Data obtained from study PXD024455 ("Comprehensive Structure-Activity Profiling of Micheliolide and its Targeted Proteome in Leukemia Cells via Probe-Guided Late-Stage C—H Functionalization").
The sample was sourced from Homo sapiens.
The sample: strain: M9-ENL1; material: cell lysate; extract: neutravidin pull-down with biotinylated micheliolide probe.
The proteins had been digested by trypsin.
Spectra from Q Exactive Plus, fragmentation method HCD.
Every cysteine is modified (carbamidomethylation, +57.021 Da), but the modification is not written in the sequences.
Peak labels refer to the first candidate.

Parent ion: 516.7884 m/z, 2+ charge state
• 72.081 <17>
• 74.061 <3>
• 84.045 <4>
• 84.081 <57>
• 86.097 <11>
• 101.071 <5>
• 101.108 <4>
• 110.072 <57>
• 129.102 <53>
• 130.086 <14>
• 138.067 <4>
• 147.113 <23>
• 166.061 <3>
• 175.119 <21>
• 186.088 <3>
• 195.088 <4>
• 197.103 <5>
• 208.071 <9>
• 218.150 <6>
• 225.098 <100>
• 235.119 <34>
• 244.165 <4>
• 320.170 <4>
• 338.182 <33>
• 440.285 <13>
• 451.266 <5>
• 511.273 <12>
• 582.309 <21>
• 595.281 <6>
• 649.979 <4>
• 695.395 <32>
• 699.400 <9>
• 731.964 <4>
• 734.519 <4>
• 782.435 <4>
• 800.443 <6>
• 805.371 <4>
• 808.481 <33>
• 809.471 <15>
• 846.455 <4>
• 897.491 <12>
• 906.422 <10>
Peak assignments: Imm-Q-17 = 84.045, Imm-L/I = 86.097, Imm-Q = 101.071, Imm-H = 110.072, y1 = 175.119, a2 = 197.103, b2 = 225.098, b3-18 = 320.170, b3 = 338.182, b4 = 451.266, y4 = 511.273, y5 = 582.309, y6 = 695.395, y7 = 808.481
Peptide: SHLLAAQHR
Confidence in the match: secure
PTMs: none; Chemical formula: C44H73N17O12; Theoretical neutral mass: 1031.5625 Da; Cleavages seen: 5 of 8; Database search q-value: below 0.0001; Protein match: Docking protein 3 (DOK3, Q7L591); Protein's organism: Homo sapiens